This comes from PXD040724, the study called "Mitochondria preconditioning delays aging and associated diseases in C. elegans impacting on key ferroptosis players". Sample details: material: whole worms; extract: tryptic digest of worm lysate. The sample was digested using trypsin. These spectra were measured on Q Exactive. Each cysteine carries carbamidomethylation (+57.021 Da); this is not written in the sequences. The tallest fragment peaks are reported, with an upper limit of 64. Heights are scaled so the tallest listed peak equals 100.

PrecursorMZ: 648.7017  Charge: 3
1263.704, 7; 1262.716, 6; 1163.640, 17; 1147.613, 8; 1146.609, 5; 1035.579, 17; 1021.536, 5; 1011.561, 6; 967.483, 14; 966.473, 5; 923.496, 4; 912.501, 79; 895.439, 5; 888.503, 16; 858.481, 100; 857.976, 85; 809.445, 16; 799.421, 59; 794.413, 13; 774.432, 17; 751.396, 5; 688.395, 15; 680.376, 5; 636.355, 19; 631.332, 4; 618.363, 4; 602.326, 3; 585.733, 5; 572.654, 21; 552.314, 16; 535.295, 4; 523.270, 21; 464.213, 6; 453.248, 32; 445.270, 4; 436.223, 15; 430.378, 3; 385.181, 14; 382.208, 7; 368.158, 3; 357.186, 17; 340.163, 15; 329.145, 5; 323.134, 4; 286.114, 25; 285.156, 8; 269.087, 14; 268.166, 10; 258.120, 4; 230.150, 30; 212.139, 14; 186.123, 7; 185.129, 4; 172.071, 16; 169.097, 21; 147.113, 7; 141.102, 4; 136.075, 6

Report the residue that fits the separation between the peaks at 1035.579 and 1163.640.
Gap 128.061: glutamine (Q), residue mass 128.059.

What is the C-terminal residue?
That is lysine (K).

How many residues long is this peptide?
Residue count: 18.

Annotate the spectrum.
{"147.113": "y1", "212.139": "b2-H2O", "230.150": "b2", "268.166": "internal-PAV", "285.156": "internal-AVN", "382.208": "internal-PAVN", "445.270": "y4", "453.248": "internal-PAVNA", "552.314": "internal-PAVNAV", "688.395": "y6", "809.445": "y15 2+", "857.976": "y16 2+", "858.481": "y16 2+ isotope", "888.503": "y8", "1035.579": "y9", "1146.609": "y10-NH3", "1163.640": "y10", "1262.716": "y11"}

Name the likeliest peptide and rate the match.
TKPAVNAVQFTVDKNALK
Match confidence: confident, 99%
Probable co-eluting peptide: GNNVLYISTSTK (2+, m/z 648.84): b2 172.071, b3 286.114, b4 385.181, y5 523.270, y6 636.355, y7 799.421, y8 912.501